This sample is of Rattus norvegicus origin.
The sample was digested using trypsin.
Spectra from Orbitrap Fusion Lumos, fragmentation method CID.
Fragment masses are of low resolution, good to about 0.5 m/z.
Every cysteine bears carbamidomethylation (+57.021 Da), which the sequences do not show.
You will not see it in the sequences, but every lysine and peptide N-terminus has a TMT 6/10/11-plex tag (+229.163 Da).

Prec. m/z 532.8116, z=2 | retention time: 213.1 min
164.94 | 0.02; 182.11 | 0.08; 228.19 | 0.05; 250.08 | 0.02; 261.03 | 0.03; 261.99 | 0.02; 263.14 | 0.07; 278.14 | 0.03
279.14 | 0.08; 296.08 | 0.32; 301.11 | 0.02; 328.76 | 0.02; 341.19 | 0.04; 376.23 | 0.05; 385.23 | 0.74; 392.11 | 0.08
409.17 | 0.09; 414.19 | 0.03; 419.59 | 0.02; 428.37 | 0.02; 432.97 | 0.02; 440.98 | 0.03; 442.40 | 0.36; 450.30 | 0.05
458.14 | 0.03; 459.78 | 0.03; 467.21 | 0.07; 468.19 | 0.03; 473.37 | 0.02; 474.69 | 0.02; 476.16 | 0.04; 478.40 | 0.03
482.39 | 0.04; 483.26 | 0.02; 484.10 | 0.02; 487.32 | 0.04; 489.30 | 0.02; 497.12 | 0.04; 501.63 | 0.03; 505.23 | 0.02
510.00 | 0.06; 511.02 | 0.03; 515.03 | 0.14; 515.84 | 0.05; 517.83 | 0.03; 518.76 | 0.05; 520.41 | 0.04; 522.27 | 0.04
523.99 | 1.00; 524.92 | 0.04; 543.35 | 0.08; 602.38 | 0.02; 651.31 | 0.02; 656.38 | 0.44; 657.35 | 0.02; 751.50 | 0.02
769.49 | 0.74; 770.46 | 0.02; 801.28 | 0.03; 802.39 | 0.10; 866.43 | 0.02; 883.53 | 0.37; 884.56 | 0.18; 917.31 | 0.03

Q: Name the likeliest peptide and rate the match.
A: ALELLNY
Conf.: 0.99
Runners-up: none

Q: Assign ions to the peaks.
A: y1 182.11; y2 296.08; y3 409.17; y4 522.27; y5 651.31; b2 414.19; b3 543.35; b4 656.38; b5 769.49; b6 883.53; y2-H2O 278.14; y2-NH3 279.14; y3-NH3 392.11; y4-NH3 505.23; b5-H2O 751.50; precursor-H2O 2+ 523.99; b4 isotope 657.35; b5 isotope 770.46; b6 isotope 884.56